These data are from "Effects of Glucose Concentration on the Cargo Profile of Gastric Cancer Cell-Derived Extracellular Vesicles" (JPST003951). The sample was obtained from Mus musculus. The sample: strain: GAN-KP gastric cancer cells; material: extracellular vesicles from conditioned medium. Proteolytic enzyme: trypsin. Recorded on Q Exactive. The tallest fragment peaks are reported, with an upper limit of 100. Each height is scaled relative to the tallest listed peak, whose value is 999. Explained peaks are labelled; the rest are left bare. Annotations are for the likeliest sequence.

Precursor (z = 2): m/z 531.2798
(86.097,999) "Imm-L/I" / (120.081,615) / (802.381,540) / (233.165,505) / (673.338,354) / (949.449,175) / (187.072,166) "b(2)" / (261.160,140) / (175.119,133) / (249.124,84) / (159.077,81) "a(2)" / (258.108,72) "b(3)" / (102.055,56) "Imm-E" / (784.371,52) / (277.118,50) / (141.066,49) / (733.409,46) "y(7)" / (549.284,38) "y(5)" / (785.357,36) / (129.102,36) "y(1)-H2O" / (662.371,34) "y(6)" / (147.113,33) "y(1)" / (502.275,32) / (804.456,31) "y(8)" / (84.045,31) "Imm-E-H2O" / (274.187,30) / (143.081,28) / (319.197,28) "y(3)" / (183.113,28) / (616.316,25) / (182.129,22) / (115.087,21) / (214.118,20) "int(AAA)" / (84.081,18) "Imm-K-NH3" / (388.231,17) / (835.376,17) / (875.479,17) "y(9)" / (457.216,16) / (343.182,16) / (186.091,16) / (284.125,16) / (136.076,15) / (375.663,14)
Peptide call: GEAAALTETAK
Confidence: 99%
Next best: none found
Elemental formula: C44H76N12O18; Calculated mass: 1060.5401 Da; Precursor error: +4.7 ppm; Explained intensity: 36%; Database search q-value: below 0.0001; Source protein: ATP-binding cassette sub-family C member 4 (Abcc4, E9Q236); Taxon: Mus musculus; Stretches of unproven order: G1-E2, T7-E8, T9-A10